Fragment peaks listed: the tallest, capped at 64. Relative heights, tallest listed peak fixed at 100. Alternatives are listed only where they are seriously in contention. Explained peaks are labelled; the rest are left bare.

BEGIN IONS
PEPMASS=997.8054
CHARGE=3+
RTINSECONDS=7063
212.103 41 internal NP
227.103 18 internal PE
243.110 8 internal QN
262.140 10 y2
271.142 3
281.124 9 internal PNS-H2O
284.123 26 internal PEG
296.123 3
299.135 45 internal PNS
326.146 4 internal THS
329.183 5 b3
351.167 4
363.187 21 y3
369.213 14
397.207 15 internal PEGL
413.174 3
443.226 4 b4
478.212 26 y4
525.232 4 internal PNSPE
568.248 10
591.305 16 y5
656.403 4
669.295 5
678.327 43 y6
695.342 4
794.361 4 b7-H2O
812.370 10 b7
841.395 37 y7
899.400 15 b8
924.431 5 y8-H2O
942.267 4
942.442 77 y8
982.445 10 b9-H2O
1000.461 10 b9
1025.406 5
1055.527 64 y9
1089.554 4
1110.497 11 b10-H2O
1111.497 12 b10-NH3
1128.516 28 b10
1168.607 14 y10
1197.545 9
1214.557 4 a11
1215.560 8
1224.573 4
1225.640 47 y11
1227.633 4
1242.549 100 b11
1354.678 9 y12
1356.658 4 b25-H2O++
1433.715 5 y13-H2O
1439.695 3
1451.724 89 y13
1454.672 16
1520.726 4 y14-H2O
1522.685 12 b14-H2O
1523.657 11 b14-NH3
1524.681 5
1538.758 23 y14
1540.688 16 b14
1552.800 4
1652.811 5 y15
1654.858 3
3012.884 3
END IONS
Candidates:
- SLQNMTHSTQNPNSPEGLLTYSLDTDK, 99%
Modified residues: none
Elemental formula: C125H199N35O48S
Calculated mass: 2990.3927 Da
Share of listed intensity explained: 88%
Cleavages seen: 21 of 26
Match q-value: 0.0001
Measured neutral mass: 2990.394 Da
Residues whose order the peaks leave open: S1-Q3, M5-H7, D26-K27

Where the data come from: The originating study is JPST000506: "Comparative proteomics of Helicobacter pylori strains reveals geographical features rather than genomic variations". Recorded for this sample: organism: Helicobacter pylori. Digestion: trypsin.